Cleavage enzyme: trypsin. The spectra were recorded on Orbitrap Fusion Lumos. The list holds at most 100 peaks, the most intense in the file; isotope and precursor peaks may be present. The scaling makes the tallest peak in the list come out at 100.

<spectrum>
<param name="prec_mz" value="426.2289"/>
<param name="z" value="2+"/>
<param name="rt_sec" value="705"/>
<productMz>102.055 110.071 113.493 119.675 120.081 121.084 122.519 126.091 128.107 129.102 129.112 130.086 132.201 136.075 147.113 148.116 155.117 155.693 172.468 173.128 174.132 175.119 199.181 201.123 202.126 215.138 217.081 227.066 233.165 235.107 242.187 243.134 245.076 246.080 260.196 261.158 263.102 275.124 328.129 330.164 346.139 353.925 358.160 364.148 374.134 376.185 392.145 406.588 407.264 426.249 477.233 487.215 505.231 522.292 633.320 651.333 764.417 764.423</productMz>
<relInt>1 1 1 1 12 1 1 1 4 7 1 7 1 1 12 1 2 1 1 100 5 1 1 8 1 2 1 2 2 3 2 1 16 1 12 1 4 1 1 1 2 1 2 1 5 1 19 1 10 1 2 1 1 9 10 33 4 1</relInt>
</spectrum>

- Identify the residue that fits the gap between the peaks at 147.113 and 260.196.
  For a gap of 113.083, the match is leucine or isoleucine (L/I), with residue mass 113.084.

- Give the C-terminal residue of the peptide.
  K = lysine.

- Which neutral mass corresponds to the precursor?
  850.443 Da = 2 × (m/z − 1.00728).

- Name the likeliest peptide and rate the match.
  SLEDFLK
Probability: 0.99

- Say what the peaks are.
  173.128 a(2), 651.333 y(5), 392.145 internal EDF, 245.076 internal ED, 120.081 Imm-F, 147.113 y(1), 260.196 y(2), 407.264 y(3), 633.320 y(5)-H2O, 522.292 y(4), 201.123 b(2), 129.102 y(1)-H2O, 130.086 y(1)-NH3, 174.132 a(2) 13C, 374.134 internal EDF-H2O, 764.417 y(6), 263.102 internal DF, 235.107 internal DF-CO, 233.165 internal FL-CO, 242.187 y(2)-H2O, 227.066 internal ED-H2O, 215.138 internal LE-CO, 358.160 internal LED, 261.158 internal FL, 243.134 internal LE, 505.231 internal LEDF, 376.185 internal DFL, 102.055 Imm-E, 217.081 internal ED-CO, 246.080 internal ED 13C, 202.126 b(2) 13C, 330.164 b(3), 121.084 Imm-F 13C, 148.116 y(1) 13C

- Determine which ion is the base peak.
  The peak at m/z 173.128 is assigned to a(2), which represents the first 2 residues (SL), charge 1+, minus CO.

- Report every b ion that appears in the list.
  b2 and b3.

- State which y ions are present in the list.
  y1, y2, y3, y4, y5 and y6.

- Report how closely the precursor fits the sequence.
  Theory gives m/z 426.2291; the error is then -0.5 ppm.